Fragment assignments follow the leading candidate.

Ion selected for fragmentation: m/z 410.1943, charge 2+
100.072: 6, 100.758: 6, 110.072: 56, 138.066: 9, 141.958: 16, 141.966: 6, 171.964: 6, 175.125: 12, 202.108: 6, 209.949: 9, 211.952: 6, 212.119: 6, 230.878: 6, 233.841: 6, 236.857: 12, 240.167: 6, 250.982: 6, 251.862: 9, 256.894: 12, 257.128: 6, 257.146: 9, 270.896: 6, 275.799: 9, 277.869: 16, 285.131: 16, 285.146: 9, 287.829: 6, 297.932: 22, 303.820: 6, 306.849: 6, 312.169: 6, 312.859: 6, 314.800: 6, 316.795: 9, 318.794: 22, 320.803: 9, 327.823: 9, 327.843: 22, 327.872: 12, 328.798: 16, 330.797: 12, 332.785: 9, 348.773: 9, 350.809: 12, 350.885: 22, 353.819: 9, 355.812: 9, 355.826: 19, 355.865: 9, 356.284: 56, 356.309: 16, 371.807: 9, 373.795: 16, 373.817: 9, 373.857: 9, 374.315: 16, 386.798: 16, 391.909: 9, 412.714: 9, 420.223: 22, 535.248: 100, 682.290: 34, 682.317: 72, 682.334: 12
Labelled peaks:
mz,ion
420.223,y4
535.248,y5 +D
682.317,y6 +F
285.131,b2 +HF
110.072,H immonium
Likeliest peptide: HFDSASR, probability 85%
Precursor mass error: +8.4 ppm
Cleavages seen: 3 of 6
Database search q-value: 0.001
Order not fixed by the main ion series: S4-R7

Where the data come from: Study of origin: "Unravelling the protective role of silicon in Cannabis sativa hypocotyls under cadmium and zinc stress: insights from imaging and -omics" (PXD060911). Species sampled: Cannabis sativa. Recorded for this sample: material: hypocotyl; treatment: cadmium + silicon. Proteolysis: trypsin. Peptides were fragmented with CID and the spectra were recorded on TripleTOF 6600.